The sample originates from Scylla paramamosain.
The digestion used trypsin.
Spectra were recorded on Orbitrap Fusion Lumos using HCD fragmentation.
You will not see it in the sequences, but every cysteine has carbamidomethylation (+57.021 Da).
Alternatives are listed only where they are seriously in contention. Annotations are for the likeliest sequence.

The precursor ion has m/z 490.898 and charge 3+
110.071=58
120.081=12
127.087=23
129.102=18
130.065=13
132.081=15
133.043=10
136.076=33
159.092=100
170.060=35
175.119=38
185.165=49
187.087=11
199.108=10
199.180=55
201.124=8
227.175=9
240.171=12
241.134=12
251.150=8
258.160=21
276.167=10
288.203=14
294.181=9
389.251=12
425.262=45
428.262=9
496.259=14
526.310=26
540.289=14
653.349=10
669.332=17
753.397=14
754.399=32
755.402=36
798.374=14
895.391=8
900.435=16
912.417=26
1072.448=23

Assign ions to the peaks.
110.071 imm(H) | 133.043 imm(C(cam)) | 159.092 imm(W) | 175.119 y1 | 185.165 a2 | 251.150 HL internal | 288.203 y2 | 425.262 y3 | 540.289 y4 | 669.332 y5 | 798.374 y6 | 895.391 y7-17 | 912.417 y7 | 1072.448 y8

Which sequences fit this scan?
LVWCNEEDHLR, 0.99

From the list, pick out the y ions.
y1, y2, y3, y4, y5, y6, y7 and y8.

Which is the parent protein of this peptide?
Arginine kinase Scy p 2.0101 (H6VGI3), residues 219 to 229 (shared; other genes: 2).

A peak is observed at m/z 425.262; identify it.
The ion at m/z 425.262 is y3, corresponding to the last 3 residues (HLR), charge 1+.

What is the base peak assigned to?
The signal at m/z 159.092 corresponds to imm(W), namely the immonium ion of tryptophan.